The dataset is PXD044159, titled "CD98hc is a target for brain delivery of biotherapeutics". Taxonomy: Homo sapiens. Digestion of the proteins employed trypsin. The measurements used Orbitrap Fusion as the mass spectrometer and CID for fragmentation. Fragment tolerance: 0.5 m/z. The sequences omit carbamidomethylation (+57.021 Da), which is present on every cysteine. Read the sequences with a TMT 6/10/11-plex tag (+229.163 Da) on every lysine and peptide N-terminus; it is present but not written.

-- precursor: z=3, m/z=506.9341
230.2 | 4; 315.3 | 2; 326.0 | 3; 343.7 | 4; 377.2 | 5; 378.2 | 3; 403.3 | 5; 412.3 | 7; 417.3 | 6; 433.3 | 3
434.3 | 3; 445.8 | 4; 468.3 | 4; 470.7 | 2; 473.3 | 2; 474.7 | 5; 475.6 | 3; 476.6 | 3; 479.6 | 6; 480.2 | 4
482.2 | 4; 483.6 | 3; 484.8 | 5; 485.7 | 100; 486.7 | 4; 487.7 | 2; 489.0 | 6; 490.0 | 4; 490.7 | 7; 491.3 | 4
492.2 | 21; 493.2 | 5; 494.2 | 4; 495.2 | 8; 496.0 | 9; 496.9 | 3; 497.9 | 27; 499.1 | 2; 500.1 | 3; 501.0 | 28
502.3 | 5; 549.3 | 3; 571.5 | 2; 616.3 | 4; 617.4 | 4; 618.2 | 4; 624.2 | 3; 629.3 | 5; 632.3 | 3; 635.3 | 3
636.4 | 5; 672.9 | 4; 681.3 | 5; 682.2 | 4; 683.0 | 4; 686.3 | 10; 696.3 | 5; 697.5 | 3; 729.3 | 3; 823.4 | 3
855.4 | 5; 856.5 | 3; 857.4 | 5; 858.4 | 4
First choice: AM(+15.99)TFHGHGFLR (confident)
PTMs: oxidation on M2 | Elemental formula: C66[13C]4H104N19[15N]O16S | Protein: Laminin subunit alpha-5 (LAMA5, O15230) | Protein positions: 3124-3134 | Observed mass: 1517.780 Da
Peak annotations:
y8++	485.7
prec-H2O+++	501.0
y4	492.2
y6	686.3
y5	629.3
b4	696.3
y4 13C	493.2
y7	823.4
b3	549.3
b4 13C	697.5